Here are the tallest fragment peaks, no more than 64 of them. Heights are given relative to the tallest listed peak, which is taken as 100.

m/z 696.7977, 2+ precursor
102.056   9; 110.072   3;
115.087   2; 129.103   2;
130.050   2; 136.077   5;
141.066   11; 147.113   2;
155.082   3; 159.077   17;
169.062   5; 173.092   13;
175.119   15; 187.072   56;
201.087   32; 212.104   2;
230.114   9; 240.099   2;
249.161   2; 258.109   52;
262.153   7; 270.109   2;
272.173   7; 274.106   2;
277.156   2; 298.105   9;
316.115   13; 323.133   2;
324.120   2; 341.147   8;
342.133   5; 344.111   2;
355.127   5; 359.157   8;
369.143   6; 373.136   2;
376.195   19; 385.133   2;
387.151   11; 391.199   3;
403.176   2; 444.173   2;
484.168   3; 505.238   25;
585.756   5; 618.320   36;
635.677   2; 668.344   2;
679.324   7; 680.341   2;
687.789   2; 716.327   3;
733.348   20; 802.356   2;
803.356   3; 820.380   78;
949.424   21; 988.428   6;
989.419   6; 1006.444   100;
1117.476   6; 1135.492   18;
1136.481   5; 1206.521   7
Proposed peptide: ADAEGESDLENSR [99%]
Mods: none
Chemical formula: C53H85N17O27
Error: +0.6 ppm
Neutral mass: 1391.581 Da
Annotated peaks: y1 175.119 | y2 262.153 | y3 376.195 | y4 505.238 | y5 618.320 | y6 733.348 | y7 820.380 | y8 949.424 | y9 1006.444 | y10 1135.492 | y11 1206.521 | b2 187.072 | b3 258.109 | b4 387.151 | b5 444.173 | y6-NH3 716.327 | y7-NH3 803.356 | y9-H2O 988.428 | y9-NH3 989.419 | y10-H2O 1117.476 | b2-H2O 169.062 | b3-H2O 240.099 | b4-H2O 369.143 | a2 159.077 | a3 230.114 | a4 359.157 | precursor-H2O++ 687.789 | int(AE-CO) 173.092 | int(AE) 201.087 | int(GES) 274.106 | int(DAE-H2O) 298.105 | int(DAE) 316.115 | int(DAEG) 373.136 | Imm-E 102.056

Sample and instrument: Source organism: Homo sapiens. Sample conditions: strain: U2OS; material: cells. Enzyme used for proteolysis: trypsin. Source instrument: Q Exactive.